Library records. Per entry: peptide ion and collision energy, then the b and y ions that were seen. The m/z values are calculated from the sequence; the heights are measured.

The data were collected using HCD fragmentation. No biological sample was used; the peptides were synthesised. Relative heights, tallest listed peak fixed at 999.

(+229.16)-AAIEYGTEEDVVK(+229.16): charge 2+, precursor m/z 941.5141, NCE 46
```text
301.207, 869 "b1"
372.244, 999 "b2"
376.276, 300 "y1"
475.344, 120 "y2"
485.328, 340 "b3"
574.413, 70 "y3"
614.371, 330 "b4"
689.440, 20 "y4"
777.434, 50 "b5"
834.456, 40 "b6"
935.504, 10 "b7"
1308.616, 20 "b10"
```

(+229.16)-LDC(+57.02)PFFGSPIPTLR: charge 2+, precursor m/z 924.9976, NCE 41
```text
175.119, 460 "y1"
288.203, 90 "y2"
343.254, 290 "b1"
389.251, 20 "y3"
458.281, 999 "b2"
486.303, 280 "y4"
599.388, 10 "y5"
618.312, 380 "b3"
696.440, 130 "y6"
715.365, 60 "b4"
783.472, 40 "y7"
840.494, 100 "y8"
862.433, 210 "b5"
987.562, 70 "y9"
1009.501, 70 "b6"
1066.523, 70 "b7"
1134.631, 40 "y10"
1153.555, 90 "b8"
1231.683, 140 "y11"
1250.608, 10 "b9"
1363.692, 10 "b10"
1391.714, 180 "y12"
1506.741, 40 "y13"
```

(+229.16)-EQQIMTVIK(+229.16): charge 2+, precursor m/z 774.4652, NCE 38
```text
359.213, 579 "b1"
376.276, 999 "y1"
487.271, 450 "b2"
489.360, 490 "y2"
588.428, 270 "y3"
615.330, 829 "b3"
689.476, 330 "y4"
728.414, 490 "b4"
820.516, 400 "y5"
859.455, 320 "b5"
933.600, 180 "y6"
960.502, 300 "b6"
1059.571, 200 "b7"
1061.659, 80 "y7"
1172.655, 130 "b8"
1189.718, 50 "y8"
```